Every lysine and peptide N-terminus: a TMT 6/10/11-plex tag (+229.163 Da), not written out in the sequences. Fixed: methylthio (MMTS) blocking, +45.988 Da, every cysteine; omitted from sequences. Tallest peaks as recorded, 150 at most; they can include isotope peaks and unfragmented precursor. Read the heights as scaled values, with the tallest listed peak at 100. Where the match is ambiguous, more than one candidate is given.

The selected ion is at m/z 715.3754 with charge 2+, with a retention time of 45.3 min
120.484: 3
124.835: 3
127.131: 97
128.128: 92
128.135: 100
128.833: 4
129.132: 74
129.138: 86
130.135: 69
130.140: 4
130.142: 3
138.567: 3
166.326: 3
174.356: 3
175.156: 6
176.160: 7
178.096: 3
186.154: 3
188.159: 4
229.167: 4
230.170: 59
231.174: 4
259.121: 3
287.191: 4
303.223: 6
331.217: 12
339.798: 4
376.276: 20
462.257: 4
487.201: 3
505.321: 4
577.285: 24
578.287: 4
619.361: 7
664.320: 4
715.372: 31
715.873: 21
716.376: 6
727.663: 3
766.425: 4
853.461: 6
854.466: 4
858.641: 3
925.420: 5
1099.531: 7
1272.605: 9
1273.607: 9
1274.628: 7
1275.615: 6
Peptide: TMDSFNEK 99%
PTMs: only the fixed ones
Theoretical neutral mass: 1428.7325 Da
Precursor error: +2.6 ppm
Explained intensity: 89%
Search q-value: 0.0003
Protein match: Reticulon (RTN4, G1T2I5)
Position in protein: 285-292
Species: Oryctolagus cuniculus
Neutral mass: 1428.736 Da
Interpreted peaks:
- 376.28: y1
- 505.32: y2
- 619.36: y3
- 766.43: y4
- 853.46: y5
- 1099.53: y7
- 331.22: b1
- 462.26: b2
- 577.29: b3
- 664.32: b4
- 925.42: b6
- 303.22: a1
- 715.37: precursor^2
- 230.17: intact tag
- 127.13: reporter ion
- 128.13: reporter ion
- 128.14: reporter ion
- 129.13: reporter ion
- 129.14: reporter ion
- 130.14: reporter ion
- 130.14: reporter ion
- 130.14: reporter ion
- 231.17: intact tag isotope
- 578.29: b3 isotope
- 715.87: precursor^2 isotope
- 716.38: precursor^2 2nd isotope
- 854.47: y5 isotope

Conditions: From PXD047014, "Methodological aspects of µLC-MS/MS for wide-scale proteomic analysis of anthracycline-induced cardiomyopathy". Source species: Oryctolagus cuniculus. Sample conditions: strain: New Zealand White; material: left ventricular myocardium; tmt channels: daunorubicin-treated and saline control, 3 animals each. Proteolysis was carried out with trypsin. Peptides were fragmented with HCD and the spectra were recorded on Q Exactive.